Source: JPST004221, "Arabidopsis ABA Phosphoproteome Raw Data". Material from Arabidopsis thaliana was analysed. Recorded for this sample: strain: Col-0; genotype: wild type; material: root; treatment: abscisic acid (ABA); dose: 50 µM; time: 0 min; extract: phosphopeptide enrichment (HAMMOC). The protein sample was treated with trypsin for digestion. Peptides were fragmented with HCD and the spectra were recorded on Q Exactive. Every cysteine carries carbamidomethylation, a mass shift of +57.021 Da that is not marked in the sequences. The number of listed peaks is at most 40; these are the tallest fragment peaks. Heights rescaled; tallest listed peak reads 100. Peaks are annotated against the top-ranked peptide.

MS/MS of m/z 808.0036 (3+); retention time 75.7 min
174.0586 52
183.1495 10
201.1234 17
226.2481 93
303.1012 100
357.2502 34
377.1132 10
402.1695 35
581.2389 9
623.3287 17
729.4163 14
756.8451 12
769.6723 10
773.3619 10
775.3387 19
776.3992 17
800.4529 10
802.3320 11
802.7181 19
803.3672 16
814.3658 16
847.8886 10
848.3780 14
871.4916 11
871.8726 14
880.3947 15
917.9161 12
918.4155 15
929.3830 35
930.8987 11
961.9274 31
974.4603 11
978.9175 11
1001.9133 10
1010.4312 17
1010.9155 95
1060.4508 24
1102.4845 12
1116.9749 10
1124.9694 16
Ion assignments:
773.3619 → y6
1102.4845 → y9
847.8886 → y14^2+
377.1132 → b3
803.3672 → y13-H2O^2+
917.9161 → y16-H3PO4^2+
974.4603 → y17-H3PO4^2+
775.3387 → parent-H3PO4^3+
802.3320 → parent-NH3^3+
918.4155 → y16-H3PO4^2+ M+1
Putative peptide: M(+15.99)DNIS(+79.97)AAETYKEEAFSNYSR
Estimated confidence: more likely than not
Lower-ranked matches: M(+15.99)DNISAAET(+79.97)YKEEAFSNYSR, less likely
Localization is not certain.
Source protein: Uncharacterized protein (AN1_LOCUS1855, A0A654EBN1)
Position in protein: 241-260
Species: Arabidopsis thaliana
Measured neutral mass: 2420.989 Da